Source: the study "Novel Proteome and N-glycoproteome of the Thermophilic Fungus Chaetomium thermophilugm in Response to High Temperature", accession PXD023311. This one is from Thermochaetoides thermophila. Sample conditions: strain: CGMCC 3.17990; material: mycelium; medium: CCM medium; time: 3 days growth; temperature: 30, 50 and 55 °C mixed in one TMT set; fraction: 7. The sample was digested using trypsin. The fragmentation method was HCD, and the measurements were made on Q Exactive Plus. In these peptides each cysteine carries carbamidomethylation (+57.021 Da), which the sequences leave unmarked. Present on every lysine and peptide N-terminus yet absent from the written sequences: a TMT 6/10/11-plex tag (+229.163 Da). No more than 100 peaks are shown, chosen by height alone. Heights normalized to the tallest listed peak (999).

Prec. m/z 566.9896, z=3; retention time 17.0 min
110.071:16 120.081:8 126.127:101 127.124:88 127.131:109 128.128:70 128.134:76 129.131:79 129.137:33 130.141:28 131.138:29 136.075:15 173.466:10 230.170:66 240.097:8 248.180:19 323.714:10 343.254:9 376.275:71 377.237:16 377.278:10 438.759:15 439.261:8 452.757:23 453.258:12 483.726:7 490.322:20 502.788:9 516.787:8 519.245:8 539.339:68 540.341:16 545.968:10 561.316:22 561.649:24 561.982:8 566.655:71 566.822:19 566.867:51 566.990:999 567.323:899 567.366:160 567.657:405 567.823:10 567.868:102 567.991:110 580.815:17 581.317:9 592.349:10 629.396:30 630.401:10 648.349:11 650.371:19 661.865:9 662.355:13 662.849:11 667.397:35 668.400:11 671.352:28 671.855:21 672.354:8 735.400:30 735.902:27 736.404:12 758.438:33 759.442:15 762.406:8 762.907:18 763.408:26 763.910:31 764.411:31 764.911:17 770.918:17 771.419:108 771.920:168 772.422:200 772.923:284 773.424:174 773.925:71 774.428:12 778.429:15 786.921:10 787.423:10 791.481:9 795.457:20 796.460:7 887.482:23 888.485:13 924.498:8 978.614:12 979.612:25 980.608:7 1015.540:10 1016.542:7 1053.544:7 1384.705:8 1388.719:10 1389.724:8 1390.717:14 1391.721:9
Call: FLREEQQYK (prob. 99%)
Formula: C72[13C]8H125N17[15N]2O21 | Source protein: t-SNARE coiled-coil homology domain-containing protein (CTHT_0062890, G0SE89) | Protein positions: 185-193 | Neutral mass: 1697.947 Da | Residues the ladder does not order: none
Ion assignments:
120.08 imm. F
126.13 reporter
127.12 reporter
127.13 reporter
128.13 reporter
128.13 reporter
129.13 reporter
129.14 reporter
130.14 reporter
131.14 reporter
136.08 imm. Y
230.17 cleaved tag
323.71 b3^2+
376.28 y1
377.24 b1
377.28 y1 M+1
452.76 b5^2+
453.26 b5^2+ M+1
490.32 b2
516.79 b6^2+
539.34 y2
540.34 y2 M+1
561.32 prec-NH3^3+
561.65 prec-NH3^3+ M+1
561.98 prec-NH3^3+ M+2
566.99 prec^3+
567.32 prec^3+ M+1
567.66 prec^3+ M+2
567.99 prec^3+ M+3
580.82 b7^2+
581.32 b7^2+ M+1
629.40 b3-NH3
630.40 b3-NH3 M+1
650.37 y3-NH3
661.87 y8^2+
662.36 b8^2+
667.40 y3
668.40 y3 M+1
758.44 b4-NH3
759.44 b4-NH3 M+1
778.43 y4-NH3
795.46 y4
796.46 y4 M+1
887.48 b5-NH3
888.49 b5-NH3 M+1
924.50 y5
1015.54 b6-NH3
1016.54 b6-NH3 M+1
1053.54 y6